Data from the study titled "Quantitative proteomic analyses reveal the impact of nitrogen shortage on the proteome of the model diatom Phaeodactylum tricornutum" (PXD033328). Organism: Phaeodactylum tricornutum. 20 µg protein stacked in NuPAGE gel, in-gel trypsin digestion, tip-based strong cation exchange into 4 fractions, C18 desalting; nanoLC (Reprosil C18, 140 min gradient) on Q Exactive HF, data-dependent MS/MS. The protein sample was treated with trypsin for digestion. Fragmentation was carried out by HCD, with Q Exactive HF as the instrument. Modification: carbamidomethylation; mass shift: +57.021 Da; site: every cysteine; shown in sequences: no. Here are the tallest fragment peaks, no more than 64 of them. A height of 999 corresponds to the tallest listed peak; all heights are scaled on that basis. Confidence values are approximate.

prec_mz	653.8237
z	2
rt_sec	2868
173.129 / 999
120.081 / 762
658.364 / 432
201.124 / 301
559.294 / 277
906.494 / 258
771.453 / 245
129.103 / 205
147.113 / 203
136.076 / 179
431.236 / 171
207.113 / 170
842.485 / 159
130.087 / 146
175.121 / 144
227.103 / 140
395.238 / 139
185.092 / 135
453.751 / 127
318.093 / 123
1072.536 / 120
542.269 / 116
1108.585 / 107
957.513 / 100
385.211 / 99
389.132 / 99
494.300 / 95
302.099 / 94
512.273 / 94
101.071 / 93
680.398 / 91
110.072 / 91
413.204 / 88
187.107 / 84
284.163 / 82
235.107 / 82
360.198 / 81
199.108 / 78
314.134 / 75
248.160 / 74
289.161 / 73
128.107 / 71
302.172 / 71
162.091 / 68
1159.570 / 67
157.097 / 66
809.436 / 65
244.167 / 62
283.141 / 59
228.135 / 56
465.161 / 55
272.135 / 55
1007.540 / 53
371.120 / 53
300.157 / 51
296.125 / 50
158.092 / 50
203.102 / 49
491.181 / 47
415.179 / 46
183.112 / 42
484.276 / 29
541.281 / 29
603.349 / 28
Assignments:
- 101.071: imm(Q)
- 120.081: imm(F)
- 158.092: y1-17
- 175.121: y1
- 207.113: a2
- 235.107: b2
- 272.135: y3-17
- 289.161: y3
- 300.157: int(DAL)
- 302.099: int(DDA)
- 318.093: int(SDD)
- 360.198: y4
- 389.132: int(SDDA)
- 415.179: int(DDAL)
- 431.236: y5
- 465.161: b4
- 542.269: y6-17
- 559.294: y6
- 658.364: y7
- 771.453: y8
- 842.485: y9
- 957.513: y10
- 1072.536: y11
- 1159.570: y12
Interpretation: FSDDALVQAAGGR [almost certain]
PTMs: none; Calculated monoisotopic mass: 1305.6313 Da; Precursor mass error: +1.2 ppm; Matched intensity: 43%; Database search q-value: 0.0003; Species: Phaeodactylum tricornutum; Measured neutral mass: 1305.633 Da; Order taken from the database: none